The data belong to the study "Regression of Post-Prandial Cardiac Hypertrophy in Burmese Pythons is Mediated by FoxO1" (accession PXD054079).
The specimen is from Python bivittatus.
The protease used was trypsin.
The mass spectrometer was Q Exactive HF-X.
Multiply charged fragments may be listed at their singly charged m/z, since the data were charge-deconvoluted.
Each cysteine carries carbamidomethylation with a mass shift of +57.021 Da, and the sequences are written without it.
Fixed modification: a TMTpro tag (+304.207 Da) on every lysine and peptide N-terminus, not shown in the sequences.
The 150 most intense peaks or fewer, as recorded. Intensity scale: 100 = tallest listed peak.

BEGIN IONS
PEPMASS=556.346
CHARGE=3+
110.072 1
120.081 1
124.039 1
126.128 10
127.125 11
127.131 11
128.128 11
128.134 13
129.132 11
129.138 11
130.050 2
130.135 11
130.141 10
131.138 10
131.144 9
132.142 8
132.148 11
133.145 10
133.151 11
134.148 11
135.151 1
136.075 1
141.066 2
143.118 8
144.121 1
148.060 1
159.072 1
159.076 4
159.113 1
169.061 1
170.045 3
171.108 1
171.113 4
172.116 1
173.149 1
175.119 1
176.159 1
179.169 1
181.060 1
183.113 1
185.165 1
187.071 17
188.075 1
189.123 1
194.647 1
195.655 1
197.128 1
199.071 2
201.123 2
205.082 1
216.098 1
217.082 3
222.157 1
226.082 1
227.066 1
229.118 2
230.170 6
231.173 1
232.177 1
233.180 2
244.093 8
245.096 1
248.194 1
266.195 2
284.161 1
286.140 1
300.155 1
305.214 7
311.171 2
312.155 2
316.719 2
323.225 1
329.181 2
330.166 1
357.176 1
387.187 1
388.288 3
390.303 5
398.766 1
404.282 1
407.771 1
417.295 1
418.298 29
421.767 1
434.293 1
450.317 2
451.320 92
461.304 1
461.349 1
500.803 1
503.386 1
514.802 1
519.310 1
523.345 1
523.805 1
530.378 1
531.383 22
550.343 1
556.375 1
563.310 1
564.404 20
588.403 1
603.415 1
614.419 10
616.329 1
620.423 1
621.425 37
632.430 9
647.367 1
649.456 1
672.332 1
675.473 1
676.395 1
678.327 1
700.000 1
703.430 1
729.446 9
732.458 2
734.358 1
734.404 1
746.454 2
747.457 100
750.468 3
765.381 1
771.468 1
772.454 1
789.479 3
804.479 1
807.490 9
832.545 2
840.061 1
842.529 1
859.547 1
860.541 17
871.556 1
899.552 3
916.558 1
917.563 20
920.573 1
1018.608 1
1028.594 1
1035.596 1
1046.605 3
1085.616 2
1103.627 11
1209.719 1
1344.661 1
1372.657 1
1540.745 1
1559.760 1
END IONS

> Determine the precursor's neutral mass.
The m/z less the proton mass (1.00728), all multiplied by 3, is 1666.016 Da.

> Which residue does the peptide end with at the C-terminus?
Lysine, K.

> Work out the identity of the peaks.
451.320 [y1 +K]; 564.404 [y2 +L]; 621.425 [y3 +G]; 750.468 [y4 +E]; 807.490 [y5 +G]; 920.573 [y6 +L]; 1035.596 [y7 +D]; 418.298 [b1 +I]; 531.383 [b2 +I]; 632.430 [b3 +T]; 747.457 [b4 +D]; 860.541 [b5 +L]; 917.563 [b6 +G]; 1046.605 [b7 +E]; 1103.627 [b8 +G]; 434.293 [y1-NH3]; 603.415 [y3-H2O]; 732.458 [y4-H2O]; 789.479 [y5-H2O]; 614.419 [b3-H2O]; 729.446 [b4-H2O]; 842.529 [b5-H2O]; 899.552 [b6-H2O]; 1028.594 [b7-H2O]; 1085.616 [b8-H2O]; 390.303 [a1]; 503.386 [a2]; 832.545 [a5]; 1018.608 [a7]; 550.343 [precursor-H2O 3+]; 143.118 [int LG-CO]; 159.076 [int GE-CO]; 169.061 [int GE-H2O]; 171.113 [int LG]; 187.071 [int GE]; 199.071 [int TD-H2O]; 201.123 [int DL-CO]; 217.082 [int TD]; 226.082 [int GEG-H2O]; 229.118 [int DL]; 244.093 [int GEG]; 286.140 [int DLG]; 300.155 [int LGE]; 312.155 [int ITD-H2O]; 330.166 [int ITD]; 357.176 [int LGEG]; 387.187 [int TDLG]; 305.214 [cleaved tag]; 126.128 [reporter]; 127.125 [reporter]; 127.131 [reporter]; 128.128 [reporter]; 128.134 [reporter]; 129.132 [reporter]; 129.138 [reporter]; 130.135 [reporter]; 130.141 [reporter]; 131.138 [reporter]; 131.144 [reporter]; 132.142 [reporter]; 132.148 [reporter]; 133.145 [reporter]; 133.151 [reporter]; 134.148 [reporter]; 135.151 [reporter]; 144.121 [int LG-CO isotope]; 172.116 [int LG isotope]; 188.075 [int GE isotope]; 245.096 [int GEG isotope]

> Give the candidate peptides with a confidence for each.
IITDLGEGLK (prob. 0.99)